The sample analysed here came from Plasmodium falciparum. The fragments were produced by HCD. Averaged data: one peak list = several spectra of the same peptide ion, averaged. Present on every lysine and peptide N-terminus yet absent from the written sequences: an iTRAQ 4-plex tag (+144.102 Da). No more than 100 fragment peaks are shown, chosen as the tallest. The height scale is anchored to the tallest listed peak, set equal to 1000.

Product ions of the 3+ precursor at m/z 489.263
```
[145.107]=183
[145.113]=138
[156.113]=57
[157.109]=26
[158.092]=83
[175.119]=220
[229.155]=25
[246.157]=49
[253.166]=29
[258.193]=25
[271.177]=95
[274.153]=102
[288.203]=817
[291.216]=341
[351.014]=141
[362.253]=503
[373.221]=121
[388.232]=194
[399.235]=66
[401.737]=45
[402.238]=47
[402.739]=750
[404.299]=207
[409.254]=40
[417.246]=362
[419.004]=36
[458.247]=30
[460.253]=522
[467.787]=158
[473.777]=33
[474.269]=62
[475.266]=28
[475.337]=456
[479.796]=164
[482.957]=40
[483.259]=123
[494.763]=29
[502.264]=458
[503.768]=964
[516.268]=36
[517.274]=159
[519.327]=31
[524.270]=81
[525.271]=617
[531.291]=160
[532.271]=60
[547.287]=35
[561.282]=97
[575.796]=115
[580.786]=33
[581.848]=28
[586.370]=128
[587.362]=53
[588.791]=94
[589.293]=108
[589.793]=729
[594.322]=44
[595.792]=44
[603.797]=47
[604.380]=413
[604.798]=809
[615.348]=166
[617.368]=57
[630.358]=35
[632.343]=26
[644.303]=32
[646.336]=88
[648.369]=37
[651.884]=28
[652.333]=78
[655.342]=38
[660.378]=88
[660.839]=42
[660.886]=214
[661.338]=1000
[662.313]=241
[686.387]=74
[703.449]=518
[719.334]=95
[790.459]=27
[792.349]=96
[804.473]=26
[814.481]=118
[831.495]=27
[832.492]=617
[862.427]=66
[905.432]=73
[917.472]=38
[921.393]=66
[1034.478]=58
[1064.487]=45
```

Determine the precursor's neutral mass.
Neutral mass = 3 × (m/z − 1.00728) = 1464.767 Da.

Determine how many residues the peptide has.
A total of 10 residues.

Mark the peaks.
145.11 [cleaved tag]; 157.11 [y1-H2O]; 158.09 [y1-NH3]; 175.12 [y1]; 258.19 [b1]; 271.18 [y2-NH3]; 288.20 [y2]; 388.23 [internal-DK]; 399.24 [y3-H2O]; 402.74 [y5++]; 417.25 [y3]; 460.25 [b3]; 475.27 [internal-SDK]; 483.26 [p-H2O+++]; 494.76 [y7-H2O++]; 503.77 [y7++]; 516.27 [b7-H2O++]; 517.27 [internal-KDE]; 525.27 [b7++]; 532.27 [y4]; 547.29 [b4]; 561.28 [y8++]; 580.79 [b8-H2O++]; 589.79 [b8++]; 595.79 [y9-H2O++]; 604.80 [y9++]; 630.36 [internal-KDEL]; 644.30 [b5-H2O]; 646.34 [b9++]; 662.31 [b5]; 804.47 [y5]

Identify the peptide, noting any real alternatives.
ISDSDKDELR
Assignment confidence: 99%